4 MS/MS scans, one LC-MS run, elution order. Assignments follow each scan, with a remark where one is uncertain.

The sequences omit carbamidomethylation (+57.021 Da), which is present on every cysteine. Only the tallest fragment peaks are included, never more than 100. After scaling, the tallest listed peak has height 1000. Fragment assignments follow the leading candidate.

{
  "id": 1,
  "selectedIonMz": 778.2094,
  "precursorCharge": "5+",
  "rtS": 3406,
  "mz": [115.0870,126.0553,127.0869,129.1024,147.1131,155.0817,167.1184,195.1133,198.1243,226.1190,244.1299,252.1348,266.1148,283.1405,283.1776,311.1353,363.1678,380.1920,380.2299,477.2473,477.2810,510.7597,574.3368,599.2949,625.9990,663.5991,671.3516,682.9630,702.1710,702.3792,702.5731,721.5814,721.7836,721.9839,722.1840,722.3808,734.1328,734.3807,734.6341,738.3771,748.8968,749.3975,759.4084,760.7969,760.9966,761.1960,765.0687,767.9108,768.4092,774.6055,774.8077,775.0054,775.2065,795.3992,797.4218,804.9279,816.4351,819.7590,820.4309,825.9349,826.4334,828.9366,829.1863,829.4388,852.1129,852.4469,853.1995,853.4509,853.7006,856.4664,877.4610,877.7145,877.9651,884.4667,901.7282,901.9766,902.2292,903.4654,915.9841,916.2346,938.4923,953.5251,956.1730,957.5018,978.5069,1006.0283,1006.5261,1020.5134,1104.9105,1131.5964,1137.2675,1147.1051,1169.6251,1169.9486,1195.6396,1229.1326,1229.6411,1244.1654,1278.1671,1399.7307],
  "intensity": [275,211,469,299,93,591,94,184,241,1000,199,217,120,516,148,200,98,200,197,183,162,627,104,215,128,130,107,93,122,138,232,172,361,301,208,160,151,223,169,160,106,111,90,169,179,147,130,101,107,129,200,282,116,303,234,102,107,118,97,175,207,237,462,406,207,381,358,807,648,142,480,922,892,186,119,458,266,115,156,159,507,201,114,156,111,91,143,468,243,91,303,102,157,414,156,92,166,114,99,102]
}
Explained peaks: 129.1024 y1-H2O, 147.1131 y1, 198.1243 a2, 226.1190 b2, 244.1299 y2-H2O, 252.1348 internal GPP, 266.1148 b3-NH3, 283.1405 b3, 283.1776 internal PGK, 363.1678 b4-NH3, 380.1920 b4, 380.2299 internal PPGK, 477.2473 b5, 477.2810 internal PPPGK, 510.7597 y10++, 574.3368 internal PPPPGK, 625.9990 y19+++, 671.3516 b7, 721.5814 y37^5, 721.7836 y37^5 isotope, 721.9839 y37^5 2nd isotope, 722.1840 y37^5 3rd isotope, 738.3771 y7, 748.8968 y15++, 749.3975 y15++ isotope, 765.0687 b24+++, 768.4092 b8, 774.6055 p-NH3^5, 774.8077 p-NH3^5 isotope, 775.0054 p-NH3^5 2nd isotope, 775.2065 p-NH3^5 3rd isotope, 795.3992 y8, 797.4218 y16++, 819.7590 y25+++, 825.9349 y17++, 826.4334 y17++ isotope, 852.1129 y26+++, 852.4469 y26+++ isotope, 856.4664 b18++, 884.4667 y27+++, 903.4654 y28+++, 938.4923 y19++, 953.5251 b10, 956.1730 b30+++, 978.5069 y30+++, 1006.0283 b21++, 1006.5261 b21++ isotope, 1020.5134 y10, 1104.9105 y34+++, 1131.5964 y11-NH3, 1137.2675 y35+++, 1147.1051 b24++, 1169.6251 y36+++, 1195.6396 b25++, 1229.1326 y25++, 1229.6411 y25++ isotope, 1244.1654 b26++, 1399.7307 y14
Best hit: PQGPPPPPGKPQGPPPQGGNKPQGPPPPGKPQGPPPQGDK selected as M+1
Confidence: 55%
Lower-ranked matches: PQGPPPPPGKPQGPPPQGGN[Deamidated]KPQGPPPPGKPQGPPPQGDK [15%]; PQGPPPPPGKPQGPPPQ[Deamidated]GGNKPQGPPPPGKPQGPPPQGDK [10%]; PQGPPPPPGKPQ[Deamidated]GPPPQGGNKPQGPPPPGKPQGPPPQGDK [5%]

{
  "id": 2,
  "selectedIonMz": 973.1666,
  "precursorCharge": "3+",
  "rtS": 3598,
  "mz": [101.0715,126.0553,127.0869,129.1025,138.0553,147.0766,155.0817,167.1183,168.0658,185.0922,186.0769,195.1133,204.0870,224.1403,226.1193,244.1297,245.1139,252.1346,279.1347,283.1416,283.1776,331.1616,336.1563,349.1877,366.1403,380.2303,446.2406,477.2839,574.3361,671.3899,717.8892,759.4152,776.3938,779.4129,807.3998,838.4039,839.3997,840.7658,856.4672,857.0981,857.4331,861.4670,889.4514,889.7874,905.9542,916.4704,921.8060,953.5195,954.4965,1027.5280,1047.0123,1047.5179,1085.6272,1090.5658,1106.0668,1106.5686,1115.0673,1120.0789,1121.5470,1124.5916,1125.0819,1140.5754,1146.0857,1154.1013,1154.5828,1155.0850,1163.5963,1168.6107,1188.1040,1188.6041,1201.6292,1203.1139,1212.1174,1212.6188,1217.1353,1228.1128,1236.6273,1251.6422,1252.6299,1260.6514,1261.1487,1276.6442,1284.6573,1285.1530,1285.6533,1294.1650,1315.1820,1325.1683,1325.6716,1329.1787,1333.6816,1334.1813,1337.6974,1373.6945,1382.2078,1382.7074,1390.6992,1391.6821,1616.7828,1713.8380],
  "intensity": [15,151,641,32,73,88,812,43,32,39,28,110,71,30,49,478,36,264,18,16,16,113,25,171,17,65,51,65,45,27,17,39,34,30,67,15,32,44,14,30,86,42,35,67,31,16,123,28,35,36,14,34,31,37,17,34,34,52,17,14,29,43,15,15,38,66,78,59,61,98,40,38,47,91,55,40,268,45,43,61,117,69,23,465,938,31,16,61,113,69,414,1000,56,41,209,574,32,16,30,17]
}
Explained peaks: 101.0715 Q immonium, 127.0869 a2, 147.0766 y1, 155.0817 b2, 167.1183 internal PP-CO, 185.0922 internal SP, 195.1133 internal PP, 224.1403 a3, 226.1193 y2-H2O, 244.1297 y2, 252.1346 b3, 283.1416 internal PQG, 283.1776 internal PGK, 331.1616 y3, 349.1877 b4, 380.2303 internal PPGK, 446.2406 b5, 477.2839 internal PPPGK, 574.3361 internal PPPPGK, 838.4039 y8, 889.4514 y27+++, 889.7874 y27+++ isotope, 905.9542 y18++, 921.8060 y28+++, 1047.0123 y21++, 1047.5179 y21++ isotope, 1090.5658 b12-NH3, 1188.1040 y24++, 1188.6041 y24++ isotope, 1201.6292 b25++, 1228.1128 y25-NH3++, 1236.6273 y25++, 1276.6442 y26-NH3++, 1285.1530 y26++, 1285.6533 b27-NH3++, 1294.1650 b27++, 1325.1683 y27-NH3++, 1325.6716 y27-NH3++ isotope, 1329.1787 b28-NH3++, 1333.6816 y27++, 1334.1813 y27++ isotope, 1337.6974 b28++, 1373.6945 y28-NH3++, 1382.2078 y28++, 1382.7074 y28++ isotope, 1391.6821 y14, 1616.7828 y16, 1713.8380 y17
Best hit: GPPPPPPGKPQGPPPQGGRPQ[Deamidated]GPPQGQSPQ
Confidence: 65%
Lower-ranked matches: GPPPPPPGKPQGPPPQGGRPQGPPQ[Deamidated]GQSPQ [20%]; GPPPPPPGKPQGPPPQ[Deamidated]GGRPQGPPQGQSPQ [5%]

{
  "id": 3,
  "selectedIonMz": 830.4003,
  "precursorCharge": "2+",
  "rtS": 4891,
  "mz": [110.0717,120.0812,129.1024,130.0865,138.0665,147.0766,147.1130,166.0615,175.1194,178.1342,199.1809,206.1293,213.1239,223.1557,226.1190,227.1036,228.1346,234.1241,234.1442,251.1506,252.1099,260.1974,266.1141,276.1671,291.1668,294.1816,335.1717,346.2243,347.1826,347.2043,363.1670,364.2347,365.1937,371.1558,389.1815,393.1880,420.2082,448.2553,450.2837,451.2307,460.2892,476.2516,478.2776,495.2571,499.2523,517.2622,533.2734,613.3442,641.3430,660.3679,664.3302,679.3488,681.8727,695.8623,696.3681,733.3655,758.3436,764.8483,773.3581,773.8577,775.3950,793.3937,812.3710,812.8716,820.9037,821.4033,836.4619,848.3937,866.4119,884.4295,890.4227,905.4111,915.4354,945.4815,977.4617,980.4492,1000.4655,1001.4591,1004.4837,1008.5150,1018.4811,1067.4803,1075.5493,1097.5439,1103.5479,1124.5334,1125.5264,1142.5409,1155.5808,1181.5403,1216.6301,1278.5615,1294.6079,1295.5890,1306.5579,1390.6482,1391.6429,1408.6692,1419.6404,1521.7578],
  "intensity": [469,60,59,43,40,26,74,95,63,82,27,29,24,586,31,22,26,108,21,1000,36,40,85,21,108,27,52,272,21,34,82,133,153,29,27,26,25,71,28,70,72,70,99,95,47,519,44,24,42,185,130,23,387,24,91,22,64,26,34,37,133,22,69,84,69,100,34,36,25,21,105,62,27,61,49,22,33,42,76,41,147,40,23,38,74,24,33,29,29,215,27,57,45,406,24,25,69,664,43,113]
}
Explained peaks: 110.0717 H immonium, 175.1194 y1, 223.1557 a2, 228.1346 internal IN, 251.1506 b2, 276.1671 y2, 346.2243 b3-H2O, 347.2043 y3, 364.2347 b3, 450.2837 a4, 460.2892 y4, 478.2776 b4, 613.3442 a5, 641.3430 b5, 660.3679 y6, 775.3950 y7, 820.9037 p-H2O++, 821.4033 p-NH3++, 866.4119 b7-H2O, 884.4295 b7, 890.4227 y8, 1000.4655 y9-H2O, 1001.4591 y9-NH3, 1018.4811 y9, 1181.5403 y10, 1278.5615 y11-NH3, 1294.6079 b11-H2O, 1295.5890 y11, 1391.6429 y12-NH3, 1408.6692 y12, 1521.7578 y13
Best hit: HLINYQDDAELATR selected as M+1
Confidence: 90%
Intensity explained: 56% | Backbone bonds with an ion: 12 of 13

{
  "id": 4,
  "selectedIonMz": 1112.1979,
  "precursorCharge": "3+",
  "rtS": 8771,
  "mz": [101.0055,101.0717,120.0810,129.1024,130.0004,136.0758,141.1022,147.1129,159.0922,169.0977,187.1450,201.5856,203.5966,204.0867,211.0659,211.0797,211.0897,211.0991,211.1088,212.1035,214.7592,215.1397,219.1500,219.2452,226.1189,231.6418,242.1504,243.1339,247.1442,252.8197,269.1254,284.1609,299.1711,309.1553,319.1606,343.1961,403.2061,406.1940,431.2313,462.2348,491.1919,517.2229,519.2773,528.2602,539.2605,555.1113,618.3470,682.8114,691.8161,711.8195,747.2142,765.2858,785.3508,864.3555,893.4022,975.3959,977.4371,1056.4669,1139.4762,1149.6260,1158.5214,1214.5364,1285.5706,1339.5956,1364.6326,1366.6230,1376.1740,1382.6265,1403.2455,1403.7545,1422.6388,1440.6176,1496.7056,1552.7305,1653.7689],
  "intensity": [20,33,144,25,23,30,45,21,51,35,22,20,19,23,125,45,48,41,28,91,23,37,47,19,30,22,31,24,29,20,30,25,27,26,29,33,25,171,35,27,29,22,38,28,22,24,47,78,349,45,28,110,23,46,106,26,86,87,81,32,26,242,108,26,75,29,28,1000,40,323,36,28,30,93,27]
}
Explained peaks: 101.0717 Q immonium, 120.0810 F immonium, 129.1024 y1-H2O, 136.0758 Y immonium, 141.1022 internal PA-CO, 147.1129 y1, 159.0922 W immonium, 169.0977 internal PA, 187.1450 internal LT-CO, 215.1397 internal LT, 219.1500 a2, 226.1189 internal PAG, 242.1504 internal LQ, 247.1442 b2, 319.1606 y3, 343.1961 internal TLQ, 406.1940 y4, 491.1919 internal FNND, 519.2773 y5, 618.3470 y6, 682.8114 y13-H2O++, 691.8161 y13++, 893.4022 y8, 1056.4669 y9, 1139.4762 b9, 1214.5364 y11, 1285.5706 y12, 1339.5956 b11, 1382.6265 y13, 1422.6388 b12-H2O, 1552.7305 y15, 1653.7689 y16
Best hit: VFNNDDWTFSLTLQTGLPAGTYCDVISGDK
Confidence: 99%
Intensity explained: 63% | Backbone bonds with an ion: 15 of 29

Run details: In terms of species, the sample is from Homo sapiens. Sample conditions: material: stimulated saliva; extract: LysC and trypsin digest; method: nano-LC C18 reversed phase, Q Exactive HF, top12 DDA HCD. Fragmented by HCD.